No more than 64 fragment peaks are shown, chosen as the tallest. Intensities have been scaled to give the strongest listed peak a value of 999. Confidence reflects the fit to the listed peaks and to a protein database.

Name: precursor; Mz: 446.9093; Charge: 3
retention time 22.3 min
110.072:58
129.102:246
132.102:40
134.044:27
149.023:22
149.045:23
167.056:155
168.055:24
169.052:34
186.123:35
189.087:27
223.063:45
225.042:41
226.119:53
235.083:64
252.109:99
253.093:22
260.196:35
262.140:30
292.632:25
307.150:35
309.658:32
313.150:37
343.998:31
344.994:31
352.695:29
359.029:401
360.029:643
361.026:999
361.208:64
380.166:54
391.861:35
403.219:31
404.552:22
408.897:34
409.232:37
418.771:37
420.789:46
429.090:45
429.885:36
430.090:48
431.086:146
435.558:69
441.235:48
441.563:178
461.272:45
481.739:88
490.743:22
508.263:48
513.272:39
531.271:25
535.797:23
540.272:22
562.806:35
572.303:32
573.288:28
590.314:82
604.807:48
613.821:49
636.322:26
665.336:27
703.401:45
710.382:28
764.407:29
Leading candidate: NHQKQLESNKI
Est. probability: 0.99
Modified residues: none | Elemental formula: C56H95N19O19 | Calculated mass: 1337.7052 Da | Protein match: Prosaposin (PSAP, P07602) | Protein positions: 149-159
Ion assignments: {"132.102": "y1", "260.196": "y2", "461.272": "y4", "590.314": "y5", "703.401": "y6", "408.897": "y10+++", "252.109": "b2", "380.166": "b3", "508.263": "b4", "636.322": "b5", "540.272": "b9++", "572.303": "y5-H2O", "573.288": "y5-NH3", "535.797": "y9-NH3++", "235.083": "b2-NH3", "309.658": "b5-H2O++", "441.235": "p-NH3+++", "110.072": "imm H", "409.232": "y10+++ 13C"}

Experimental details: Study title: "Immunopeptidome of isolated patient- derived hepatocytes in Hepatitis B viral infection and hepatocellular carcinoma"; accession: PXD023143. Sample organism: Homo sapiens. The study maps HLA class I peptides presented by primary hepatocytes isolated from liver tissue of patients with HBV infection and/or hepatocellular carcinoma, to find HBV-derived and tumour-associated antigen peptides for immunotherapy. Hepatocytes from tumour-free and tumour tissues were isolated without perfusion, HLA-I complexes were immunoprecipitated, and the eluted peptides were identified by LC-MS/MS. Experimental condition: extract: HLA-I bound peptides (immunoprecipitation). Measurement was carried out with no protease digestion. Fragmentation: HCD; instrument: Orbitrap Fusion Lumos.